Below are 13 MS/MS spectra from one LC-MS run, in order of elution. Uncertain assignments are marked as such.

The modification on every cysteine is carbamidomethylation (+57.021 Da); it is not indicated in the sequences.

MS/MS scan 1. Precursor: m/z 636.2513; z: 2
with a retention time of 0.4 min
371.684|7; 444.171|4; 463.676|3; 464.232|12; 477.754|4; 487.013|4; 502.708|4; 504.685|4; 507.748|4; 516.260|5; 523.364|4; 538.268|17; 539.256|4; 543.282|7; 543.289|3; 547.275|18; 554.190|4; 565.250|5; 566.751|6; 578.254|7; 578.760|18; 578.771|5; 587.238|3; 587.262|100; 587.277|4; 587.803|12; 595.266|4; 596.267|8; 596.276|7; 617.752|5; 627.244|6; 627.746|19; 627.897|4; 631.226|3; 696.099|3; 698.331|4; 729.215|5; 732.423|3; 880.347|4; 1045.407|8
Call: RHS[Phospho]TS[Phospho]PSPSR
P(correct): 0.55
Not ruled out: RHST[Phospho]S[Phospho]PSPSR [0.25]
The fragments leave the site open.
Interpreted peaks, assuming the first:
b(4)-H3PO4: 464.232
y(5): 543.289
p-H3PO4++: 587.262
p-H2O++: 627.244
p-NH3++: 627.746
b(5)-H3PO4: 631.226
b(5): 729.215
y(8)-H3PO4: 880.347

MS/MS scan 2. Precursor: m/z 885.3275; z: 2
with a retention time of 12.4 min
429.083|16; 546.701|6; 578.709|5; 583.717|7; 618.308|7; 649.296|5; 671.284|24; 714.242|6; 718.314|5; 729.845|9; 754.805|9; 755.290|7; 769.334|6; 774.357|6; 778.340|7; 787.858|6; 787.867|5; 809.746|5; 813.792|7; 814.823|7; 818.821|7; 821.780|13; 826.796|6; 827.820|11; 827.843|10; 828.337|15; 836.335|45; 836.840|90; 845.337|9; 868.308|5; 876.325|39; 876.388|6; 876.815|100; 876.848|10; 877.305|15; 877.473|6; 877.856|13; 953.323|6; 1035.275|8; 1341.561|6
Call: CTS[Phospho]PRSS[Phospho]DTEENVK
P(correct): 0.30
Not ruled out: CTS[Phospho]PRS[Phospho]SDTEENVK [0.25]
The fragments leave the site open.
Interpreted peaks, assuming the first:
b(3): 429.083
y(5): 618.308
y(11)++: 671.284
p-H3PO4++: 836.335
p-H3PO4++ 13C: 836.840
p-H2O++: 876.325
p-NH3++: 876.815
b(8)-H3PO4: 953.323
y(11): 1341.561

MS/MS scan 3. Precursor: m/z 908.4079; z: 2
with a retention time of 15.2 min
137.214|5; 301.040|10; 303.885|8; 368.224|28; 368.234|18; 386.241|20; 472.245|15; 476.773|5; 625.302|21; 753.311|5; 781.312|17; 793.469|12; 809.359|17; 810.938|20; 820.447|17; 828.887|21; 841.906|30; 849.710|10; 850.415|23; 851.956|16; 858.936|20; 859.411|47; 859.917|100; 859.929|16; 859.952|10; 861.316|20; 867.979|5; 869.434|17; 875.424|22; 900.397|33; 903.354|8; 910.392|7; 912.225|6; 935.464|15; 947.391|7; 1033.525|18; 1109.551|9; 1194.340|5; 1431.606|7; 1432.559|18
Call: KKEPAITS[Phospho]QNS[Phospho]PEAR
P(correct): 0.40
Not ruled out: KKEPAIT[Phospho]SQNS[Phospho]PEAR [0.15]; KKEPAIT[Phospho]S[Phospho]QNSPEAR [0.05]
The fragments leave the site open.
Interpreted peaks, assuming the first:
b(3)-H2O: 368.234
b(3): 386.241
y(4): 472.245
p-H3PO4++: 859.411
b(8): 935.464

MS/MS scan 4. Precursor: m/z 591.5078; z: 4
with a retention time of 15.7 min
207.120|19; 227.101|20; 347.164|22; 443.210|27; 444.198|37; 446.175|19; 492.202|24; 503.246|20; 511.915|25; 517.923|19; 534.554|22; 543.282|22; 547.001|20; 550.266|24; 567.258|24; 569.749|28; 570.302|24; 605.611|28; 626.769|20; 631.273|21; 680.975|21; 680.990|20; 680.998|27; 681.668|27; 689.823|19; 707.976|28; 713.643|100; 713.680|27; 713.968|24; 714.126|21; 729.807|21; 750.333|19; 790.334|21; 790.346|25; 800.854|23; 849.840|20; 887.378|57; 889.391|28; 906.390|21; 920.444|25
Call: SHPETLTHTAS[Phospho]PHPGGAEEGDR
P(correct): 0.80
Not ruled out: SHPETLTHT[Phospho]ASPHPGGAEEGDR [0.05]
The fragments leave the site open.
Interpreted peaks, assuming the first:
y(3): 347.164
b(8)-H2O++: 443.210
y(9)++: 444.198
y(21)++++: 569.749
y(13)-H3PO4++: 631.273
b(13)-H3PO4++: 689.823
y(20)+++: 713.643
b(13)-H2O++: 729.807
y(15)-H3PO4++: 750.333
y(8): 790.334
y(16)-H3PO4++: 800.854
y(16)++: 849.840
y(9): 887.378
y(17)++: 906.390

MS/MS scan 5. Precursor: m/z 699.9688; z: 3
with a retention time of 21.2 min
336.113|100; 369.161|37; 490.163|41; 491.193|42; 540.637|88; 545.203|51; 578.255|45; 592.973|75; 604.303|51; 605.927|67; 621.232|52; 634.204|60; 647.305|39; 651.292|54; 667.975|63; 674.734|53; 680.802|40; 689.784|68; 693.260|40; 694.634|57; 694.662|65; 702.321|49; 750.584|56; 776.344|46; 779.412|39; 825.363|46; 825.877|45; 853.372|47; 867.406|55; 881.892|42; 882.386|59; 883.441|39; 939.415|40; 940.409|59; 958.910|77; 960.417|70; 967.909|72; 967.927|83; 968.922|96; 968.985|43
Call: YGDGGSTFQSTTGHCVHMR
P(correct): 0.90
Interpreted peaks:
b(3): 336.113
b(14)-H2O++: 689.784
y(5): 702.321
y(15)++: 853.372
y(16)++: 881.892
y(16)++ 13C: 882.386
y(17)++: 939.415
y(18)-H2O++: 958.910
y(18)++: 967.909

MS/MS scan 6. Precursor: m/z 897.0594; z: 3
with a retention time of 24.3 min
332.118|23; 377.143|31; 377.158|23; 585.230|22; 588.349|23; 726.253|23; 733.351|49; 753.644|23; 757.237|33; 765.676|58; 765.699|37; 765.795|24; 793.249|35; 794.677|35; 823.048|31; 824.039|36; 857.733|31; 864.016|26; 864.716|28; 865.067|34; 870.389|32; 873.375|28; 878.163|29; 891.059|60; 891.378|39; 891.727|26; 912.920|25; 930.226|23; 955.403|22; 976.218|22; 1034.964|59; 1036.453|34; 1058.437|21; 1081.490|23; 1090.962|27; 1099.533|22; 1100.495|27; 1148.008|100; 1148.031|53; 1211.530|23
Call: GYSSPEPDIQDSSGSEAQS[Phospho]VKPSTR
P(correct): 0.40
Not ruled out: GYSSPEPDIQDSSGS[Phospho]EAQSVKPSTR [0.10]
The fragments leave the site open.
Interpreted peaks, assuming the first:
b(4)-H2O: 377.143
y(5): 588.349
p-H2O+++: 891.059
p-NH3+++: 891.378
y(19)++: 1034.964
y(20)-NH3++: 1090.962
y(21)++: 1148.008

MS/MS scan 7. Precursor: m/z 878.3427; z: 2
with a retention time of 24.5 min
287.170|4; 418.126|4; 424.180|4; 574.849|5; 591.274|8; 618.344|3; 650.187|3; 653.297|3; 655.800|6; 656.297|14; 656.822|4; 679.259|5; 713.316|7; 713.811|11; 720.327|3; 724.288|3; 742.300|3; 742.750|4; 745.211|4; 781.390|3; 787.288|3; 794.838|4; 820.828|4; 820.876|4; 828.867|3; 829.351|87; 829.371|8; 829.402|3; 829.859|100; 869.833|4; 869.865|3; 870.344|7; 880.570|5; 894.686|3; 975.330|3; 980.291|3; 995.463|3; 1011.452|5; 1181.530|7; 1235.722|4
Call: S[Phospho]YDEGLDDYREDAK
P(correct): 0.90
Interpreted peaks:
y(10)++: 591.274
y(11)++: 655.800
y(12)++: 713.316
y(12)++ 13C: 713.811
y(6): 781.390
y(13)++: 794.838
p-H3PO4++: 829.351
p-H3PO4++ 13C: 829.859
p-NH3++: 869.833
y(8): 1011.452
y(10): 1181.530

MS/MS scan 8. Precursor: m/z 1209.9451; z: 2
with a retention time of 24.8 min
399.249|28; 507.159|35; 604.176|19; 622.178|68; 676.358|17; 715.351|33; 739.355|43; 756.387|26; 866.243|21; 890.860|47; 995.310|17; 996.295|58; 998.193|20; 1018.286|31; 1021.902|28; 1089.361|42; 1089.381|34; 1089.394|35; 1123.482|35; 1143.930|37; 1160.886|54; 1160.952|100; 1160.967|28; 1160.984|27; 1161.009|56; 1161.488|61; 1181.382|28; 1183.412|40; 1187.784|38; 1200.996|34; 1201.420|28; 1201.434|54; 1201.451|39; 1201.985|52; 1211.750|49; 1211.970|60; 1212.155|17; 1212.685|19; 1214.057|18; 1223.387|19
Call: QIRPCTS[Phospho]LSDGEEDEDDEDE
P(correct): 0.45
Not ruled out: QIRPCTSLS[Phospho]DGEEDEDDEDE [0.45]
The fragments leave the site open.
Interpreted peaks, assuming the first:
y(4): 507.159
y(5)-H2O: 604.176
y(5): 622.178
b(6)-NH3: 739.355
b(6): 756.387
y(7): 866.243
y(8): 995.310
y(18)++: 1089.361
b(9): 1123.482
p-H3PO4++: 1160.952
y(10): 1181.382
p-NH3++: 1201.434

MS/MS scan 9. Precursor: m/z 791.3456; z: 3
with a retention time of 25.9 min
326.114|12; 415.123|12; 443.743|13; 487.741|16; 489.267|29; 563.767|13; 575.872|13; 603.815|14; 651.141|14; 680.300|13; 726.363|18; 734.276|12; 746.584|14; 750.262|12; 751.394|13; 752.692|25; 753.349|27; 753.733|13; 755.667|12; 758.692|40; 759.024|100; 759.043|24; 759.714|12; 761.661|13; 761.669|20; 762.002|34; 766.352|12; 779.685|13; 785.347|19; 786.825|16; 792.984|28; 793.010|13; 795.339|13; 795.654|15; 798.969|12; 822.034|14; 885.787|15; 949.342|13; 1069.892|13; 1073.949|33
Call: KPSTSS[Phospho]VTS[Phospho]DEKVDYVQVDK
P(correct): 0.05
Not ruled out: KPSTS[Phospho]SVTS[Phospho]DEKVDYVQVDK [0.05]; KPS[Phospho]TSSVTS[Phospho]DEKVDYVQVDK [0.05]; KPSTS[Phospho]S[Phospho]VTSDEKVDYVQVDK [0.05]
The fragments leave the site open.
Interpreted peaks, assuming the first:
y(4): 489.267
y(6): 751.394
p-H3PO4+++: 758.692
p-H3PO4+++ 13C: 759.024
p-H2O+++: 785.347
y(18)++: 1073.949

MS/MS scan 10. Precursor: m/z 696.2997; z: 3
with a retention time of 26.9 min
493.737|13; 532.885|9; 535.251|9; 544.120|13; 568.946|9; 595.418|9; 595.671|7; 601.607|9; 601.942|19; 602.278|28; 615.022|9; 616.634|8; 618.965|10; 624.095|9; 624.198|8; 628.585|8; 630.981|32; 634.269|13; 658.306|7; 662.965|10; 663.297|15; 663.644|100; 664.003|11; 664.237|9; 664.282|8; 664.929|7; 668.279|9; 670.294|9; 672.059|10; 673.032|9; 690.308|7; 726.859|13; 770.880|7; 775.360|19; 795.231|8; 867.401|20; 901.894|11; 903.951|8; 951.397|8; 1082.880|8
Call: SVS[Phospho]PSPSVLS[Phospho]EGRDEPQR
P(correct): 0.25
Not ruled out: SVS[Phospho]PSPS[Phospho]VLSEGRDEPQR [0.20]; SVS[Phospho]PS[Phospho]PSVLSEGRDEPQR [0.05]
The fragments leave the site open.
Interpreted peaks, assuming the first:
y(8)++: 493.737
y(16)+++: 634.269
p-H3PO4+++: 663.644
p-H2O+++: 690.308
y(13)++: 775.360
y(15)++: 867.401
y(16)-H3PO4++: 901.894

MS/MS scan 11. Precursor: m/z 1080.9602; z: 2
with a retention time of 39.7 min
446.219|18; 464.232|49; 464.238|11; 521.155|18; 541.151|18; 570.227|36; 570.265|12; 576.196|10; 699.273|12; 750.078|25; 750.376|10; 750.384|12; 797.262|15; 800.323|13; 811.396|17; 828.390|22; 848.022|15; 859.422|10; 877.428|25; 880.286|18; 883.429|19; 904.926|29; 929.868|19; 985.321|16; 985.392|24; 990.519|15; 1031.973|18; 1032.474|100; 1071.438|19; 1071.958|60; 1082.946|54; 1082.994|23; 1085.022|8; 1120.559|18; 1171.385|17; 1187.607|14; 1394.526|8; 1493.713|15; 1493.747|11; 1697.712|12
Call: S[Phospho]GEWQETSGEIQWVSTEK
P(correct): 0.90
Interpreted peaks:
y(4)-H2O: 446.219
y(4): 464.238
b(5)-H3PO4: 570.227
b(6)-H3PO4: 699.273
b(6): 797.262
b(7)-H3PO4: 800.323
y(14)++: 811.396
y(7)-H2O: 859.422
y(7): 877.428
b(7)-H2O: 880.286
b(8): 985.321
y(8): 990.519
p-H3PO4++: 1031.973
p-H2O++: 1071.958
b(10): 1171.385
b(12)-H2O: 1394.526
y(13): 1493.713
b(14): 1697.712

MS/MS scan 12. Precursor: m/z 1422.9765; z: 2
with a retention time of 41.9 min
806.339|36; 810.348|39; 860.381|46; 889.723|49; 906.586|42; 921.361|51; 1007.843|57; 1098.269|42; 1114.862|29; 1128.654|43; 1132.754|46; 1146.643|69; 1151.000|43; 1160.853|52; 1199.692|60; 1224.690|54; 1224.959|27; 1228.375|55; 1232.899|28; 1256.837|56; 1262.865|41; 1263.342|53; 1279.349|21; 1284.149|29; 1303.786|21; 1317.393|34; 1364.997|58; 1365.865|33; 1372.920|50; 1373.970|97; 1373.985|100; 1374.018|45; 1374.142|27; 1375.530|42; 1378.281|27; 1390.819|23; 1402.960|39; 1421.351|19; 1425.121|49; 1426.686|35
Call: YFGFDDLS[Phospho]ES[Phospho]EDDEDDDCQVER
P(correct): 0.60
Interpreted peaks:
y(6): 806.339
y(7): 921.361
p-H3PO4++: 1373.985

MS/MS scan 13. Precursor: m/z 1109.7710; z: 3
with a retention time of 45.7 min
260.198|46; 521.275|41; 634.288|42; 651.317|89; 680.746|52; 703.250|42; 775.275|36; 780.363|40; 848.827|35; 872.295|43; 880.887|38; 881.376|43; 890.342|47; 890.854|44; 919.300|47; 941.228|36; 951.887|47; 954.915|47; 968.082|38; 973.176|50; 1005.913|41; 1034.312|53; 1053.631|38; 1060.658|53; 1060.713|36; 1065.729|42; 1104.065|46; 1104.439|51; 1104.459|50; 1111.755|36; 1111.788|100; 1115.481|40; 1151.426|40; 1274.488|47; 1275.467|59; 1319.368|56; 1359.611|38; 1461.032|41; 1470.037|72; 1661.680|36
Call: HLS[Phospho]PNDNENDTSYVIES[Phospho]DEDLEMEMLK
P(correct): 0.25
Not ruled out: HLS[Phospho]PNDNENDTSY[Phospho]VIESDEDLEMEMLK [0.15]; HLS[Phospho]PNDNENDTS[Phospho]YVIESDEDLEMEMLK [0.05]
The fragments leave the site open.
Interpreted peaks, assuming the first:
y(2): 260.198
y(5)-NH3: 634.288
y(5): 651.317
b(13)-H2O++: 775.275
y(6): 780.363
y(14)++: 880.887
b(15)-H2O++: 881.376
y(16)++: 1005.913
b(19)-H2O++: 1151.426
b(21)++: 1274.488
y(13): 1661.680

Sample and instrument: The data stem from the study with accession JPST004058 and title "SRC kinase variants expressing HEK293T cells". Organism(s): Homo sapiens. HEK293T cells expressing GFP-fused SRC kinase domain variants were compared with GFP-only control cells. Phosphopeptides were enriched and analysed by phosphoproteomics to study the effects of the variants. Protein digestion was performed with trypsin.